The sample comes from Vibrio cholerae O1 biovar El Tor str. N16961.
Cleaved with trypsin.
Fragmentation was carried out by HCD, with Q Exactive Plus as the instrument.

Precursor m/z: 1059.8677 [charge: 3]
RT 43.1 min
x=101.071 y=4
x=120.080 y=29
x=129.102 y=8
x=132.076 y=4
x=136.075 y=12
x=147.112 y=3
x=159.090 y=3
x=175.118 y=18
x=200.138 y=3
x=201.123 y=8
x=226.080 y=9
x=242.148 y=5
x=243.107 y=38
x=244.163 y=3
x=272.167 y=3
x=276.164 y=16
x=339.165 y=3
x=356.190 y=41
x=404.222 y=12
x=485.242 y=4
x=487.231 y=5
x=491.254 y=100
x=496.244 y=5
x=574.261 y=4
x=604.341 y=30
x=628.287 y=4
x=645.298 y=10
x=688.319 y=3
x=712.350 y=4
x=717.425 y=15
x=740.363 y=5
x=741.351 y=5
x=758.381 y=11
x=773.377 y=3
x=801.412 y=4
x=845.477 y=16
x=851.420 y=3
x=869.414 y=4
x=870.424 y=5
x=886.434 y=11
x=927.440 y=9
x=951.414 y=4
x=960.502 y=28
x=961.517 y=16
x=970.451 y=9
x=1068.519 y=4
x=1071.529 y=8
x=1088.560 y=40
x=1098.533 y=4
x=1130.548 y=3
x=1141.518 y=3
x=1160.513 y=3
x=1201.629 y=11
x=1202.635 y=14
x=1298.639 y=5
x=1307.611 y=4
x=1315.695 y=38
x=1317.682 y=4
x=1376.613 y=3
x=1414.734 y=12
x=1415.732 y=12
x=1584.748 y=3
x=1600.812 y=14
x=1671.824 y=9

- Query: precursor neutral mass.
  3176.581 Da, from (m/z − 1.00728) × 3.

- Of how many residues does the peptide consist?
  A total of 29 residues.

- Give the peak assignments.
  175.118 -> y(1) +R; 276.164 -> y(2) +T; 404.222 -> y(3) +Q; 491.254 -> y(4) +S; 604.341 -> y(5) +I; 717.425 -> y(6) +L; 845.477 -> y(7) +Q; 960.502 -> y(8) +D; 1088.560 -> y(9) +Q; 1315.695 -> y(11) +NL; 1600.812 -> y(14) +GEV; 243.107 -> b(2) +NQ; 356.190 -> b(3) +L; 487.231 -> b(4) +M; 574.261 -> b(5) +S; 645.298 -> b(6) +A; 758.381 -> b(7) +L; 886.434 -> b(8) +Q; 1071.529 -> y(9)-NH3; 226.080 -> b(2)-NH3; 339.165 -> b(3)-NH3; 740.363 -> b(7)-H2O; 741.351 -> b(7)-NH3; 869.414 -> b(8)-NH3; 1141.518 -> b(11)-H2O; 1376.613 -> b(13)-NH3; 201.123 -> int(SL); 242.148 -> int(QL); 101.071 -> Imm-Q; 120.080 -> Imm-F; 870.424 -> b(8)-NH3 M+1

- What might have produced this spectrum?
  NQLMSALQGSEFSLAGEVNLQDQLISQTR
Conf.: near certain, 99%

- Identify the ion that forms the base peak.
  mz=491.254; ion=y(4); description=the last 4 residues (SQTR), charge 1+